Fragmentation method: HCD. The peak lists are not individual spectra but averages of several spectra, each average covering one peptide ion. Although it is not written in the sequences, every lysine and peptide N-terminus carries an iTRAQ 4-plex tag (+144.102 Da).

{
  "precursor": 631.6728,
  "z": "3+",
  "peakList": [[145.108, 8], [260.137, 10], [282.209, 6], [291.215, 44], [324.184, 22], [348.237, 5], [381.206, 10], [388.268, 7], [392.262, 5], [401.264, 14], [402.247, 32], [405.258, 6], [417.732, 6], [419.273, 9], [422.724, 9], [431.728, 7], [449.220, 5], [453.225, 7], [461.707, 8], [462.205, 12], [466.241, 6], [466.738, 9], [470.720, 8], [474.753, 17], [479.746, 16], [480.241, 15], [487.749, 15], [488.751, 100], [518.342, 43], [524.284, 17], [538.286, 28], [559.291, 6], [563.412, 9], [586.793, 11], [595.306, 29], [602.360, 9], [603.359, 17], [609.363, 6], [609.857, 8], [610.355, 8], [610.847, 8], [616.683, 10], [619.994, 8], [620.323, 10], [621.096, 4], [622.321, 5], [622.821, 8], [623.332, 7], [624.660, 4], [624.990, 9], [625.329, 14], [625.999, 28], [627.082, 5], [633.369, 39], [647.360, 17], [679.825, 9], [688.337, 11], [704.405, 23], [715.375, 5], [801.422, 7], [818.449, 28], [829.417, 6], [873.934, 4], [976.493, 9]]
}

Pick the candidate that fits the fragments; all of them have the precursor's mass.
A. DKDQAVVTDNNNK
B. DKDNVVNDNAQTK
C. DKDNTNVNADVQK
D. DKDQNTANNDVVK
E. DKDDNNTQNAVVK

Selected: C, DKDNTNVNADVQK.

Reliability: 0.99
Assignments:
ion	m/z
y1 +K	291.22
y2 +Q	419.27
y3 +V	518.34
y4 +D	633.37
y5 +A	704.41
y6 +N	818.45
b1 +D	260.14
b3 +KD	647.36
b3(2+)	324.18
b4(2+) +N	381.21
b5(2+) +T	431.73
b6 +N	976.49
b6(2+)	488.75
b7(2+) +V	538.29
b8(2+) +N	595.31
b10(2+) +AD	688.34
y2-18	401.26
y2-17	402.25
y6-17	801.42
b5-18(2+)	422.72
b6-18(2+)	479.75
b6-17(2+)	480.24
b8-17(2+)	586.79
b10-17(2+)	679.83
parent-17(3+)	626.00
cleaved tag	145.11